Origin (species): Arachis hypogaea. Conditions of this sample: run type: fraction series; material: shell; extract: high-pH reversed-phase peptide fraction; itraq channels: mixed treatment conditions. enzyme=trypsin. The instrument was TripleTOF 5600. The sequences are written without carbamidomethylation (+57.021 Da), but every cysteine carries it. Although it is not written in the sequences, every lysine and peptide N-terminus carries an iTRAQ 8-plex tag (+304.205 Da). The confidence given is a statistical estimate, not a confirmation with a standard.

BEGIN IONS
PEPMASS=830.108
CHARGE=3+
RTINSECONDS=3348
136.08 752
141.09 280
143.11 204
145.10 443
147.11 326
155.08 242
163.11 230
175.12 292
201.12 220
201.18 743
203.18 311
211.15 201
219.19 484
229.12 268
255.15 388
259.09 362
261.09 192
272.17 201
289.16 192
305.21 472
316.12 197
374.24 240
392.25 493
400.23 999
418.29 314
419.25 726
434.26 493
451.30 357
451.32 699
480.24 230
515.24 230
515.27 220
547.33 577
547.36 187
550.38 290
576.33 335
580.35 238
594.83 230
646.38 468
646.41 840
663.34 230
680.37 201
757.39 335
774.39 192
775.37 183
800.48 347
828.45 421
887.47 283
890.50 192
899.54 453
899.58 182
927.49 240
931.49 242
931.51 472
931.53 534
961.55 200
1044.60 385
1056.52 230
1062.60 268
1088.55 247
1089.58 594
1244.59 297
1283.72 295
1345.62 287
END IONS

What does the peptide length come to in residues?
21 amino acid residues.

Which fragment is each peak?
175.12  y1
255.15  y2-NH3
272.17  y2
305.21  whole tag
400.23  y4
434.26  b1
515.27  y5
547.33  b2
646.41  b3
757.39  y7
800.48  b5
927.49  y9
931.53  b6
1044.60  b7
1056.52  y10
1244.59  y12
1283.72  b10-H2O
1345.62  y13

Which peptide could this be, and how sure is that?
{"EIVPGMIVTGMEVAEIDGAPR": "99%"}